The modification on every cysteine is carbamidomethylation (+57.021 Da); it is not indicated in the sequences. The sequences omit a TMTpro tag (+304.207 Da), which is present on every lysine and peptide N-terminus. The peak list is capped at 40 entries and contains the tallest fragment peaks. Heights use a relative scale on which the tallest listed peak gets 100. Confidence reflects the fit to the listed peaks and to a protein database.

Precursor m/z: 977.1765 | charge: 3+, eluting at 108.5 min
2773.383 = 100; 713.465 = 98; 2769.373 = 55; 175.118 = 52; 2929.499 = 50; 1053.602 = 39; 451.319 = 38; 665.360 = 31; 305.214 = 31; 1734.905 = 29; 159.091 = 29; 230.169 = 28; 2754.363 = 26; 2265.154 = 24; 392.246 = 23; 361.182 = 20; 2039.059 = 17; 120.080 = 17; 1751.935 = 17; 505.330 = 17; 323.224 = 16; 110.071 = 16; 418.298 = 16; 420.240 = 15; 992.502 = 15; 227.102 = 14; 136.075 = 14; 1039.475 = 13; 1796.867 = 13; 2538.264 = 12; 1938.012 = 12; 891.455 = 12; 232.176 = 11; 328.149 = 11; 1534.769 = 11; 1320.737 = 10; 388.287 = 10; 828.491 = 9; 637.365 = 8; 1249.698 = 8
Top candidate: SLCPETWPMWAGRPQDGVAVLVR
Confidence: probable
Next best: -
Monoisotopic mass: 2928.5063 Da
Share of listed intensity explained: 58%
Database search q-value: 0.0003
Taxon: Mus musculus
Neutral mass: 2928.508 Da
Residues whose order the peaks leave open: P4-E5, P8-R13, P14-Q15, G17-V22
Annotation:
immonium W: 159.091
y1: 175.118
internal PE: 227.102
cleaved tag: 305.214
internal PET: 328.149
b1: 392.246
b2: 505.330
a3: 637.365
b3: 665.360
y7: 713.465
y8: 828.491
b5: 891.455
b6: 992.502
y10: 1053.602
y12-NH3: 1249.698
y13-NH3: 1320.737
y16-NH3: 1734.905
y16: 1751.935
y17: 1938.012
y18: 2039.059
y20: 2265.154
y22: 2538.264
precursor: 2929.499

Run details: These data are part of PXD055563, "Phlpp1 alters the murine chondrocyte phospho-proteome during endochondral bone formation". The sample was taken from Mus musculus. The sample: material: chondrocytes; extract: total protein (unenriched); fraction: 02. Proteolytic enzyme: trypsin. Data were collected on Orbitrap Fusion Lumos.